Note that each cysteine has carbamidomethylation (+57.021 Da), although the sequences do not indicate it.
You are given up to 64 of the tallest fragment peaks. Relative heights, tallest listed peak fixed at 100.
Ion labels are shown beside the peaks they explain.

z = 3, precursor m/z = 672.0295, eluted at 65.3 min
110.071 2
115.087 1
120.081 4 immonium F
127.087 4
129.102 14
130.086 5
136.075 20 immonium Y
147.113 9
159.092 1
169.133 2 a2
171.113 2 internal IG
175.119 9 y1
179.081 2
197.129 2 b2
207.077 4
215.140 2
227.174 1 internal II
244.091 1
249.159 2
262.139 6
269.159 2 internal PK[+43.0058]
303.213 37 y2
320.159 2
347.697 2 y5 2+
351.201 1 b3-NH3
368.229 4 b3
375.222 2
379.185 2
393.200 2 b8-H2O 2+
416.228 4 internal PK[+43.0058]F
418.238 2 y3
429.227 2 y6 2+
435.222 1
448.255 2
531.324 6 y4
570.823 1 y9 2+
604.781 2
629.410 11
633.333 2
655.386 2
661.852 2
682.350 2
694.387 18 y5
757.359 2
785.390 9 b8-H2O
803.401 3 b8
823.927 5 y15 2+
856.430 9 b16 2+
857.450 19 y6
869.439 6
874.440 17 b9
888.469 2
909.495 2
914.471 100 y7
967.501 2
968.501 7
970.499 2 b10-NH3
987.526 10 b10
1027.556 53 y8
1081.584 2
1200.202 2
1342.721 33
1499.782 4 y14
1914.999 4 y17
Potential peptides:
  VPK[+43.0058]FSGGSAIIGYYLDKR, 0.80
  [+43.0058]-VPKFSGGSAIIGYYLDKR, 0.10
Protein: Myomesin 2 (Myom2, Q14BI5)
Protein positions: 733-750
Neutral mass: 2013.067 Da

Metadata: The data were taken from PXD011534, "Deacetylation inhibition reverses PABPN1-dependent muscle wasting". Sample: Mus musculus. The digestion used trypsin. The instrument was Q Exactive.